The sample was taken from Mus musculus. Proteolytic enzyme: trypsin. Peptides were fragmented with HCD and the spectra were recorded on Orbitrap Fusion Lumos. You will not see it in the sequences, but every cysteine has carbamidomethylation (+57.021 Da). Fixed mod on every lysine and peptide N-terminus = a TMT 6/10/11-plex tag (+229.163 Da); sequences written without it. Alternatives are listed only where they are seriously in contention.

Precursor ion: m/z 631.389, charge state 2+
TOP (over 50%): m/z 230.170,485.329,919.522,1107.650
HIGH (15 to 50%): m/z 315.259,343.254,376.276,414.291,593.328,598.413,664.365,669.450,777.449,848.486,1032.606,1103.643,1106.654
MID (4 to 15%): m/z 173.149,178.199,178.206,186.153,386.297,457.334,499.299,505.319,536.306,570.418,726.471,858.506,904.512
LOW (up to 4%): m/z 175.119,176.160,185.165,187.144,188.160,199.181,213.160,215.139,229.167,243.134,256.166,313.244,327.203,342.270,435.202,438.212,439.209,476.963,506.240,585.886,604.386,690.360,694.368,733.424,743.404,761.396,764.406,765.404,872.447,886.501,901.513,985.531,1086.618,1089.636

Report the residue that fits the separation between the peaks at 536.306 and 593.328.
Spacing 57.022 -> glycine (G), residue mass 57.021.

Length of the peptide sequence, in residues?
8 residues.

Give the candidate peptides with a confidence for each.
IAALAGCK - very strong

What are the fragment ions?
230.170 whole tag | 256.166 internal-AAL | 315.259 a1 | 327.203 internal-AALA | 343.254 b1 | 376.276 y1 | 386.297 a2 | 414.291 b2 | 457.334 a3 | 485.329 b3 | 536.306 y2 | 570.418 a4 | 593.328 y3 | 598.413 b4 | 664.365 y4 | 669.450 b5 | 726.471 b6 | 777.449 y5 | 848.486 y6 | 858.506 a7 | 886.501 b7 | 919.522 y7

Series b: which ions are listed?
b1, b2, b3, b4, b5, b6 and b7.

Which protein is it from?
Liver carboxylesterase 1 (Ces1, Q8VCC2), residues 267 to 274.

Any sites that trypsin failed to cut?
Missed sites: 0.